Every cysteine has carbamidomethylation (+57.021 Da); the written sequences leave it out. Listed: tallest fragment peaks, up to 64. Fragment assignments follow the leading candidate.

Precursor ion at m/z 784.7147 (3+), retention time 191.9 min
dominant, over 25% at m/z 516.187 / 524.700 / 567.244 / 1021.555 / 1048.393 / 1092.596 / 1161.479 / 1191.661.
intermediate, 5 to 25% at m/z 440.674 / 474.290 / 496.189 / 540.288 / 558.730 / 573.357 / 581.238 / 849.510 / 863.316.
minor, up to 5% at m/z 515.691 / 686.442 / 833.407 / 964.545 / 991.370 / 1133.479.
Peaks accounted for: y4 at 474.290, y5 +V at 573.357, y6 +I at 686.442, y7 +Y at 849.510, y8 +D at 964.545, y9 +G at 1021.555, y10 +A at 1092.596, y11 +V at 1191.661, b7 at 863.316, b8 +Q at 991.370, b8^2 at 496.189, b9 +G at 1048.393, b9^2 at 524.700, b10 +I at 1161.479, b10^2 at 581.238, b9-H2O^2 at 515.691, b9-NH3^2 at 516.187, a10 at 1133.479
Suggested sequence: MCGRDDQQGIVAGDYIVDVLK
Confidence: 99%
PTMs: only the fixed ones; Monoisotopic mass: 2351.1250 Da; Error: -1.1 ppm; Share of listed intensity explained: 84%; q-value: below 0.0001; Source protein: Branched-chain amino acid ABC transporter, periplasmic amino acid-binding protein (BraC-like) (PP_4867, Q88DF8); Protein's organism: Pseudomonas putida

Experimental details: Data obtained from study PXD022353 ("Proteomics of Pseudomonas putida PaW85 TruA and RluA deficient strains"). Biological source: Pseudomonas putida KT2440. The sample: strain: PaW85 (KT2440 isogenic); material: whole cells; genotype: wild type; medium: M9 glucose + casamino acids; time: mid-log phase. The peptides come from proteins digested with trypsin. Spectra from LTQ Orbitrap XL.